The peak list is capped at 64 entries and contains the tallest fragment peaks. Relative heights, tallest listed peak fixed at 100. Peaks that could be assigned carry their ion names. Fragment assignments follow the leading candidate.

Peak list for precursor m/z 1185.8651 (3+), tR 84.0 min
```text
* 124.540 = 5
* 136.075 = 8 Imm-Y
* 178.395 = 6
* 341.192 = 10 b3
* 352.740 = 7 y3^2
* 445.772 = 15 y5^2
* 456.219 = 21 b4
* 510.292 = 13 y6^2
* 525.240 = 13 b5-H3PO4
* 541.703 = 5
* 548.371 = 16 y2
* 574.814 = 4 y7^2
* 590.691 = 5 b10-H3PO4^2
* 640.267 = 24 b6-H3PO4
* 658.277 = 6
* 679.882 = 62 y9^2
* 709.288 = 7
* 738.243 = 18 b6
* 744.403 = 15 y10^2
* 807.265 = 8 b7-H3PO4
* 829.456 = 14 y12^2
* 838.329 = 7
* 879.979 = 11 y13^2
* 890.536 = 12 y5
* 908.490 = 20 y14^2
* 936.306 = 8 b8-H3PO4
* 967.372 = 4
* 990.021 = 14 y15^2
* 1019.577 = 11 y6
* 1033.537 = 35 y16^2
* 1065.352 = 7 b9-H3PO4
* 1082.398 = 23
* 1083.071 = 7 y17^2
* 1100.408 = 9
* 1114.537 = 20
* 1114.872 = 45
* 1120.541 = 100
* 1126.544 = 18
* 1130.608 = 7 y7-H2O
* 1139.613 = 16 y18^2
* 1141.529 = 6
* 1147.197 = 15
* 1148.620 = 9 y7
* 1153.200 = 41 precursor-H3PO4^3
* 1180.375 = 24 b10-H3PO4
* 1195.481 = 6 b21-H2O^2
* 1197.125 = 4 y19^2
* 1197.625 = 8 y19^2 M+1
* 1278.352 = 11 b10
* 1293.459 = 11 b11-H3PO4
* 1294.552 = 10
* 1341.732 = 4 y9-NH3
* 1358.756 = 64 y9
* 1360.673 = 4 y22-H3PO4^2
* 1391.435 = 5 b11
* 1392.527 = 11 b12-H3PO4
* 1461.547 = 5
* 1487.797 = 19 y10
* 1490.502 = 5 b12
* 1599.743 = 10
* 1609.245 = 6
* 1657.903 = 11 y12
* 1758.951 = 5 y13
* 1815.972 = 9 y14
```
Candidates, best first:
1. [+42.0106]-AARDS[+79.9663]DS[+79.9663]EEDLVSYGTGLEPLEEGERPK[+304.2071] - 0.99
Molecular formula: C137[13C]7H230N36[15N]2O62P2
Precursor mass error: +2.0 ppm
Matched intensity: 68%
Protein: G patch domain-containing protein 1 (GPATCH1, Q9BRR8)
Location: 2-29
Organism: Homo sapiens
Observed mass: 3554.573 Da
Residues whose order the peaks leave open: A1-R3, S5-D6, S7-E9, G17-L18, P20-L21, G24-E25, P27-K28

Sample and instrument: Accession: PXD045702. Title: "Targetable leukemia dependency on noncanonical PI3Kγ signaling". The sample under study is from Homo sapiens. The protease used was trypsin. Acquisition details: instrument Orbitrap Fusion Lumos, fragmentation HCD.